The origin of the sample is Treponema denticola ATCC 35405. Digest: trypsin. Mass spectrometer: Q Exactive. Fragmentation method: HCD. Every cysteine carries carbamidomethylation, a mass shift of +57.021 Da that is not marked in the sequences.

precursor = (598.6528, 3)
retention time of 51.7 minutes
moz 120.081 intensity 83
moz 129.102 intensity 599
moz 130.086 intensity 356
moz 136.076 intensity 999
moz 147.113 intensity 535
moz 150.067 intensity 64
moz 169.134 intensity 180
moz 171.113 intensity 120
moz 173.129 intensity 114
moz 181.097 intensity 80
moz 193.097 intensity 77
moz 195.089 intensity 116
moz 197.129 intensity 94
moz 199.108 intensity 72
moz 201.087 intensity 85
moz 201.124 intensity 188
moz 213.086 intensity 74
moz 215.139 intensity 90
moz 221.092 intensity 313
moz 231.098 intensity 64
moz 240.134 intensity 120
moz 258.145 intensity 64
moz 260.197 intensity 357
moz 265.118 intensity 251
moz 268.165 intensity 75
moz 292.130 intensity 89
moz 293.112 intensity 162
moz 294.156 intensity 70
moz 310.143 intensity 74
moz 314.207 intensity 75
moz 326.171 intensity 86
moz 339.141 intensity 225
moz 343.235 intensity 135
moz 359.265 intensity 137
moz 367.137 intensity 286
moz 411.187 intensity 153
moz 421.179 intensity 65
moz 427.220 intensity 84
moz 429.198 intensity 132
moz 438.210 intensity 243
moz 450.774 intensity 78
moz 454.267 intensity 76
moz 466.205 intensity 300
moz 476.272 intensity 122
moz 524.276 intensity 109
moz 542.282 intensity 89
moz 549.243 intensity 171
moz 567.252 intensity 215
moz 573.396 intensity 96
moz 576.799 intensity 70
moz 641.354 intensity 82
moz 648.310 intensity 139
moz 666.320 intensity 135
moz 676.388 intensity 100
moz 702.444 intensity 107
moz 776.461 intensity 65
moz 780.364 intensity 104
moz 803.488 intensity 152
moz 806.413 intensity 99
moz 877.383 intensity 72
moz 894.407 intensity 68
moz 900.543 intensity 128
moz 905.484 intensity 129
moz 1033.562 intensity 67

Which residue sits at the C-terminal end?
The residue is lysine (K).

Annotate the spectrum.
147.11 [y1]; 260.20 [y2]; 359.27 [y3]; 573.40 [y5]; 702.44 [y6]; 803.49 [y7]; 900.54 [y8]; 450.77 [y8(2+)]; 367.14 [b4]; 466.21 [b5]; 567.25 [b6]; 666.32 [b7]; 780.36 [b8]; 894.41 [b9]; 129.10 [y1-18]; 130.09 [y1-17]; 549.24 [b6-18]; 648.31 [b7-18]; 877.38 [b9-17]; 339.14 [a4]; 438.21 [a5]; 294.16 [internal GHV]; 314.21 [internal TIV]; 429.20 [internal PTET]; 542.28 [internal PTETI]; 641.35 [internal PTETIV]

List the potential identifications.
GDGHVTVNNPTETIVIK [0.99]

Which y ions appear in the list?
y1, y2, y3, y5, y6, y7 and y8.

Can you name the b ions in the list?
b4, b5, b6, b7, b8 and b9.

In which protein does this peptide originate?
Conserved domain protein (TDE_0571, Q73Q72), residues 221 to 237.

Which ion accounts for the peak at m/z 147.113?
It is y1 at m/z 147.113: the last residue (K), charge 1+.